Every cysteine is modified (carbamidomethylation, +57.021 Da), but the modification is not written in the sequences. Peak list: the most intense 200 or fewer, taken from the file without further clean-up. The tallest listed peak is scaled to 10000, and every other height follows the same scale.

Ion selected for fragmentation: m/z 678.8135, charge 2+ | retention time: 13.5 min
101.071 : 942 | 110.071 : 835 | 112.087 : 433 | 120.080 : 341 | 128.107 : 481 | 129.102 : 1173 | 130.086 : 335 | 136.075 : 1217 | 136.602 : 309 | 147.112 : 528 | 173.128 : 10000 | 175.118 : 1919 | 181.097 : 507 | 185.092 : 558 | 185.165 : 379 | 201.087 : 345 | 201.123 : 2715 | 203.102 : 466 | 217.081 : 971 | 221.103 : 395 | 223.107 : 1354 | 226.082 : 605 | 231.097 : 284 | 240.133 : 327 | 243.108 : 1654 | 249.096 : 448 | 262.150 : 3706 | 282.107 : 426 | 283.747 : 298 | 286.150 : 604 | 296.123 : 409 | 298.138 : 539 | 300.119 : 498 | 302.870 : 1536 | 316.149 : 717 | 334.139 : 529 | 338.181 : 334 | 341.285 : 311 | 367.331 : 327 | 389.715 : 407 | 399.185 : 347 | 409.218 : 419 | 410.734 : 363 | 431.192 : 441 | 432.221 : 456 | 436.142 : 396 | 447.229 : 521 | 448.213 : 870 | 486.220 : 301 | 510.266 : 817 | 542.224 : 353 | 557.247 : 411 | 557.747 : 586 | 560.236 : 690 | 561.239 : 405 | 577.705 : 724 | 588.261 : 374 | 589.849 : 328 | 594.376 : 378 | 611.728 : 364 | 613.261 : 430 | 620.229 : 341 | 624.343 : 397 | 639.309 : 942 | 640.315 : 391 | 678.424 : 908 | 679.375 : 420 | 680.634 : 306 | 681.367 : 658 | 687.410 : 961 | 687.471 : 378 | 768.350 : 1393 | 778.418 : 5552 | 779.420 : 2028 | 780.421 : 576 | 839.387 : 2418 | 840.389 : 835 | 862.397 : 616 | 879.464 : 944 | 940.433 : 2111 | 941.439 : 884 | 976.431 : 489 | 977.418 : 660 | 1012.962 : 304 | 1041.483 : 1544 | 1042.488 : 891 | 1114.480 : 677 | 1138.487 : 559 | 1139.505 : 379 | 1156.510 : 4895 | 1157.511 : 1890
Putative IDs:
- TVDTTAEQ[Deamidated]TSFR (0.99)
Formula: C56H89N15O24
Taxon: Mus musculus
Observed mass: 1355.612 Da
Peak assignments:
| m/z | ion |
|---|---|
| 112.09 | imm. R-NH3 |
| 120.08 | imm. F |
| 173.13 | a2 |
| 175.12 | y1 |
| 185.09 | int(TT-H2O) |
| 201.09 | int(AE) |
| 201.12 | b2 |
| 203.10 | int(TT) |
| 217.08 | int(DT) |
| 231.10 | int(Q[Deamidated]T) |
| 298.14 | b3-H2O |
| 316.15 | b3 |
| 399.19 | b4-H2O |
| 409.22 | y3 |
| 510.27 | y4 |
| 639.31 | y5 |
| 640.32 | y5 13C |
| 768.35 | y6 |
| 839.39 | y7 |
| 840.39 | y7 13C |
| 940.43 | y8 |
| 941.44 | y8 13C |
| 1041.48 | y9 |
| 1042.49 | y9 13C |
| 1156.51 | y10 |
| 1157.51 | y10 13C |

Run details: The biological source of the sample is Mus musculus. The sample: genotype: wild type; treatment: IgG control pull-down. The proteins underwent trypsin digestion. Fragmentation by HCD; spectra measured on Q Exactive.